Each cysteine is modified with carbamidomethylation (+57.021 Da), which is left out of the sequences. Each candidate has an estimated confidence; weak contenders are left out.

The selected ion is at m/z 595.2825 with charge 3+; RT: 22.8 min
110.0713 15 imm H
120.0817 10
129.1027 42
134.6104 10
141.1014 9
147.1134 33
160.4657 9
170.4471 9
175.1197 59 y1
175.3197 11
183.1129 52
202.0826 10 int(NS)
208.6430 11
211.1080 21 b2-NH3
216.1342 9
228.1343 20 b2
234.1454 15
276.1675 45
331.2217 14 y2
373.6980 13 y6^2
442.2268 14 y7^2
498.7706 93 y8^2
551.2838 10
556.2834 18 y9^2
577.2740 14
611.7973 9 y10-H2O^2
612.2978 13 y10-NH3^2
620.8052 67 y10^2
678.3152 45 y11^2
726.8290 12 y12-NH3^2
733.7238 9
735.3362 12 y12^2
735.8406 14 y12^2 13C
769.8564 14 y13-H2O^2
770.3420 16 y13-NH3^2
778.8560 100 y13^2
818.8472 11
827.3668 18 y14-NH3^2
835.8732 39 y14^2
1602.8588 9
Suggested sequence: LNSNDEDIHTANERR
Estimated probability: 99%
Mods: none
Monoisotopic mass: 1782.8245 Da
Precursor error: +0.7 ppm
Share of listed intensity explained: 67%
Backbone bonds with an ion: 11 of 14
Protein: Argininosuccinate lyase (ASL, P04424)
Protein positions: 81-95

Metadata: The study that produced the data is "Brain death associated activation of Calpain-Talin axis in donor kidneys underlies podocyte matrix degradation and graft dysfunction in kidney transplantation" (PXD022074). The material is from Homo sapiens. The sample: run type: fraction series; material: kidney cortex biopsy, pooled; fraction: gel slice 14. Digested with trypsin. Instrument = Q Exactive HF.